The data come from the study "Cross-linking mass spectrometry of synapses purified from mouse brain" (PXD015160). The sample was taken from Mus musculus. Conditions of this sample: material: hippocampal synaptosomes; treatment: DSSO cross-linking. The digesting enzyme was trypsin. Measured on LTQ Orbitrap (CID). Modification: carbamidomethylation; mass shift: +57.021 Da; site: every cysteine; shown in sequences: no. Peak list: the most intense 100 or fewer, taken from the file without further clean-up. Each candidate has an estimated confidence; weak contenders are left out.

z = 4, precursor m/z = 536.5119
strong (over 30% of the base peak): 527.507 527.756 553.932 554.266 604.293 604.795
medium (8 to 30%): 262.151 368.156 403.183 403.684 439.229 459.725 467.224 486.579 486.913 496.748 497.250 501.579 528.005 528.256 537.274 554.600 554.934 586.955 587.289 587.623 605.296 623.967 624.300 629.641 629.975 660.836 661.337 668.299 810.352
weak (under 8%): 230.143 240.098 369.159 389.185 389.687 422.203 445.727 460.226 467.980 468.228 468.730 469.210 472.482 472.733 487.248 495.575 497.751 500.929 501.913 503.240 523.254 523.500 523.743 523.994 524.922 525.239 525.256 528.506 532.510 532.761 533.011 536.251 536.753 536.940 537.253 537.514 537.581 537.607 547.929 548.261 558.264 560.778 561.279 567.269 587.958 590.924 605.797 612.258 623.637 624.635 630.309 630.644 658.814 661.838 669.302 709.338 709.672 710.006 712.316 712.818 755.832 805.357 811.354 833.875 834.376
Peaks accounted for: 230.143 (y3++ +QRR); 496.748 (y8++); 560.778 (y9++ +Q); 604.293 (y10++ +S); 660.836 (y11++ +I); 486.579 (y12+++ +H); 524.922 (y13+++ +D); 553.932 (y14+++ +S); 586.955 (y15+++ +V); 629.641 (y16+++ +Q); 472.482 (y16++++); 240.098 (b2-NH3); 368.156 (b3-NH3); 467.224 (b4-NH3); 668.299 (b6-H2O); 805.357 (b7-H2O); 403.183 (b7-H2O++); 459.725 (b8-H2O++); 503.240 (b9-H2O++); 567.269 (b10-H2O++); 833.875 (b15-H2O++); 369.159 (b3-NH3 M+1); 403.684 (b7-H2O++ M+1); 460.226 (b8-H2O++ M+1); 468.228 (b4-NH3 M+1); 472.733 (y16++++ M+1); 486.913 (y12+++ M+1); 487.248 (y12+++ M+2); 497.250 (y8++ M+1); 497.751 (y8++ M+2); 525.256 (y13+++ M+1); 554.266 (y14+++ M+1); 554.600 (y14+++ M+2); 554.934 (y14+++ M+3); 561.279 (y9++ M+1); 587.289 (y15+++ M+1); 587.623 (y15+++ M+2); 587.958 (y15+++ M+3); 604.795 (y10++ M+1); 605.296 (y10++ M+2); 605.797 (y10++ M+3); 629.975 (y16+++ M+1); 630.309 (y16+++ M+2); 630.644 (y16+++ M+3); 661.337 (y11++ M+1); 661.838 (y11++ M+2); 669.302 (b6-H2O M+1); 834.376 (b15-H2O++ M+1)
Ranked matches:
  QQQVSDHISQPYGSEQRR (prob. 99%)
Precursor error: -0.8 ppm
Share of listed intensity explained: 67%
Bond coverage: 10 of 17
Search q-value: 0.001
From protein: Interleukin-6 receptor subunit beta (Il6st, Q00560)
Residues: 848-865
Protein's organism: Mus musculus
Order taken from the database: P11-E15, Q16-R18